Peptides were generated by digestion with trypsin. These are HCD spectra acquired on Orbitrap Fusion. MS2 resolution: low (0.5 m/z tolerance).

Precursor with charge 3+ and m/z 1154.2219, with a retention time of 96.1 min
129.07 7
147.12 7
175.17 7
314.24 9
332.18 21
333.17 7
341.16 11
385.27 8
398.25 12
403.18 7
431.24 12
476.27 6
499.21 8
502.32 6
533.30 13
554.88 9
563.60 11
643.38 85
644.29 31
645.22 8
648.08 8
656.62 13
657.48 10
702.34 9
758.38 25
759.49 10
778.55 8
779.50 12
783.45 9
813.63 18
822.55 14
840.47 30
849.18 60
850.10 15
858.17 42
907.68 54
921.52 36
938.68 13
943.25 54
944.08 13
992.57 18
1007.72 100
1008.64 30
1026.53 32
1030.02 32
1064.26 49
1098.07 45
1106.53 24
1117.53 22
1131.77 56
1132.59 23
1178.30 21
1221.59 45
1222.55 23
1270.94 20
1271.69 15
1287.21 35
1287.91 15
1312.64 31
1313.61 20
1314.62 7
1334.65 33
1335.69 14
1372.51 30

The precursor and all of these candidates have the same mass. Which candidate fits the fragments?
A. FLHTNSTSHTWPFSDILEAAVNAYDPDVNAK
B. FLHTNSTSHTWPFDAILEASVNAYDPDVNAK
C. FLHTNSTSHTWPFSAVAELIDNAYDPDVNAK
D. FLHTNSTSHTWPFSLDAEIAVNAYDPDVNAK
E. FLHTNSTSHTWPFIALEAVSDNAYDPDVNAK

Option C. Per candidate, the matched b and y ions number 19 for A, 18 for B, 26 for C, 20 for D and 19 for E.

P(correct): 99%
Peak identities:
- y1, 147.12
- y3, 332.18
- y4, 431.24
- y6, 643.38
- y7, 758.38
- y8, 921.52
- y9, 992.57
- y10, 1106.53
- y11, 1221.59
- y12, 1334.65
- y19^2, 1026.53
- y23^2, 1287.21
- b3, 398.25
- b4, 499.21
- b11, 1312.64
- b14^2, 822.55
- b15^2, 858.17
- b16^2, 907.68
- b17^2, 943.25
- b18^2, 1007.72
- b19^2, 1064.26
- b21^2, 1178.30
- b23^2, 1270.94
- y1-18, 129.07
- y3-18, 314.24
- b7-18, 783.45
- y6 iso1, 644.29
- y7 iso1, 759.49
- y11 iso1, 1222.55
- b11 iso1, 1313.61
- y12 iso1, 1335.69